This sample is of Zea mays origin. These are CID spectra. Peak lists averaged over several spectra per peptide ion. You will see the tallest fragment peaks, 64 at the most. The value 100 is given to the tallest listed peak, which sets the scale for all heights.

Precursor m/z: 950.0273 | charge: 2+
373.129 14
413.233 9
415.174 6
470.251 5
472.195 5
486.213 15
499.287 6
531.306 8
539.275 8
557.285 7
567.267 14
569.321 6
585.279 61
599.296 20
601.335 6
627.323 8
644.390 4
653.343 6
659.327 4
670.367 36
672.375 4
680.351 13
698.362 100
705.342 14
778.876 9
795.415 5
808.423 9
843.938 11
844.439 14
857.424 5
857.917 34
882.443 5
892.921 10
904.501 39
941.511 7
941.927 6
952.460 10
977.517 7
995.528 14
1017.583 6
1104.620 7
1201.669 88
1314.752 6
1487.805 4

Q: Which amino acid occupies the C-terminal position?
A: That is lysine (K).

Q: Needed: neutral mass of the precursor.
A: 1898.040 Da; that is (m/z − 1.00728) times 2.

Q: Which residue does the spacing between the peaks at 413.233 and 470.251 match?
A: For a gap of 57.018, the match is glycine (G), with residue mass 57.021.

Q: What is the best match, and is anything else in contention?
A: LVAEGDIPSLPYLDAVVK
How sure: 0.99
Not ruled out: none close

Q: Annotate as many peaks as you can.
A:
- 531.31: y5
- 644.39: y6 +L
- 904.50: y8 +PY
- 1017.58: y9 +L
- 1104.62: y10 +S
- 1201.67: y11 +P
- 601.34: y11 2+
- 1314.75: y12 +I
- 808.42: y15 2+ +EGD
- 843.94: y16 2+ +A
- 413.23: b4
- 470.25: b5 +G
- 585.28: b6 +D
- 698.36: b7 +I
- 795.42: b8 +P
- 882.44: b9 +S
- 995.53: b10 +L
- 567.27: b6-H2O
- 680.35: b7-H2O
- 977.52: b10-H2O
- 557.29: a6
- 670.37: a7
- 941.51: precursor-NH3 2+
- 373.13: internal AEGD
- 415.17: internal EGDI
- 659.33: internal PYLDAV
- 844.44: y16 2+ M+1

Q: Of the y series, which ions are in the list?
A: y5, y6, y8, y9, y10, y11, y12, y15 and y16.

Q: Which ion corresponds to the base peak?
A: m/z 698.362 is due to b7, that is, the first 7 residues (LVAEGDI), charge 1+.

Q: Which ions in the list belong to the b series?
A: b4, b5, b6, b7, b8, b9 and b10.